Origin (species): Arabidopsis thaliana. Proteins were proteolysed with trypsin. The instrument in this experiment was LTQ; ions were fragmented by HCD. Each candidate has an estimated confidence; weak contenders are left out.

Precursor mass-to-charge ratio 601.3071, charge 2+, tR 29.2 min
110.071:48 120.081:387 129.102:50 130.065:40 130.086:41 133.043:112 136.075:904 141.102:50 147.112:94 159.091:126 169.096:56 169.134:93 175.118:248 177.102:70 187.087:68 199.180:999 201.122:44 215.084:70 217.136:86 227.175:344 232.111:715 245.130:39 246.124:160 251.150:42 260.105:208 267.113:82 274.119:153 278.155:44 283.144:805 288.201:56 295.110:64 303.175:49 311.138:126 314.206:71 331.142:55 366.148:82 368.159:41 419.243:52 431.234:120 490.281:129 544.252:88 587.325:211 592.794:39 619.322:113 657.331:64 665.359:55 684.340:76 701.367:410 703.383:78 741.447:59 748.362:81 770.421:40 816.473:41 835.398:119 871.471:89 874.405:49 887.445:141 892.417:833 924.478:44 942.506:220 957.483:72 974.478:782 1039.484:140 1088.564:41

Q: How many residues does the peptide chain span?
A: The peptide is 10 residues long.

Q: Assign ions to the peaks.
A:
147.112,y1 +K
278.155,y2 +M
544.252,y4 +HE
657.331,y5 +L
770.421,y6 +L
871.471,y7 +T
942.506,y8 +A
260.105,b2 +C[+57.0215]V
331.142,b3 +A
129.102,y1-H2O
130.086,y1-NH3
133.043,a1
232.111,a2
592.794,parent-NH3^2+
110.071,immonium H

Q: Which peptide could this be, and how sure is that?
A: C[+57.0215]VATLLHEMK
ID confidence: 99%

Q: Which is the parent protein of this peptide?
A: 3-ketoacyl-CoA thiolase 1, peroxisomal (KAT1, Q8LF48), residues 394 to 403; number of other genes with the same peptide: 5.

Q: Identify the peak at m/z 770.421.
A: m/z 770.421, ion y6, the last 6 residues (LLHEMK), charge 1+.

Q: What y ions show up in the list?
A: y1, y2, y4, y5, y6, y7 and y8.

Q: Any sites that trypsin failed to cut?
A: Count: 0.